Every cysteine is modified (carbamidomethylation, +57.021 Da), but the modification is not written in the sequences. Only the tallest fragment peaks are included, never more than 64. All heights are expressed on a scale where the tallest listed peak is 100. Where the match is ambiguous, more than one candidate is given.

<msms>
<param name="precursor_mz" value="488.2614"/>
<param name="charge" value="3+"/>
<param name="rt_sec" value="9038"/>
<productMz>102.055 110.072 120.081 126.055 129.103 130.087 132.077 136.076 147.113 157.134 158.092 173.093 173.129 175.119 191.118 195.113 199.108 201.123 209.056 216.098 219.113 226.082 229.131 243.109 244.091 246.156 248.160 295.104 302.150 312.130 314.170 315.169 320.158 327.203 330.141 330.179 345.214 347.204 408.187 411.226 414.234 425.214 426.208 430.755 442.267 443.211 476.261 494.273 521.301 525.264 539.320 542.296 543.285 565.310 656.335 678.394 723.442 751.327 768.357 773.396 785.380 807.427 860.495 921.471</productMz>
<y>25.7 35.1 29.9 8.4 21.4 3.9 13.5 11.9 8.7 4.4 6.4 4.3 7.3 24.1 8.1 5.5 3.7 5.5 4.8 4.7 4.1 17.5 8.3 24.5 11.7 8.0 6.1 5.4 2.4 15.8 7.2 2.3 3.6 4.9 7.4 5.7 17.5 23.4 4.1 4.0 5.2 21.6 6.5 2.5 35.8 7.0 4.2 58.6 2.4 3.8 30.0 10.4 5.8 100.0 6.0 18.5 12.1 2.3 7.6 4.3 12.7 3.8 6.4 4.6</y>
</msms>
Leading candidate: NQSLVNELAFTAR
Assignment confidence: 0.99
Calculated mass: 1461.7576 Da; Share of listed intensity explained: 65%; Cleavages seen: 10 of 12; Measured neutral mass: 1461.762 Da
Peak labels: 102.055 (Imm-E), 120.081 (Imm-F), 158.092 (y1-NH3), 173.093 (internal-TA), 173.129 (internal-SL-CO), 175.119 (y1), 191.118 (internal-AF-CO), 201.123 (internal-SL), 216.098 (internal-QS), 219.113 (internal-AF), 226.082 (b2-NH3), 229.131 (y2-NH3), 243.109 (b2), 244.091 (internal-NE), 246.156 (y2), 302.150 (a3), 312.130 (b3-H2O), 314.170 (internal-ELA), 320.158 (internal-AFT), 327.203 (internal-LVN), 330.141 (b3), 330.179 (y3-NH3), 347.204 (y3), 414.234 (internal-SLVN), 425.214 (b4-H2O), 476.261 (y4-H2O), 494.273 (y4), 525.264 (b5-NH3), 542.296 (b5), 565.310 (y5), 656.335 (b6), 678.394 (y6), 768.357 (b7-NH3), 785.380 (b7), 921.471 (y8)

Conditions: Origin (species): Homo sapiens. Sample details: material: cell line; strain: CAOV3. Fragmentation was done with HCD.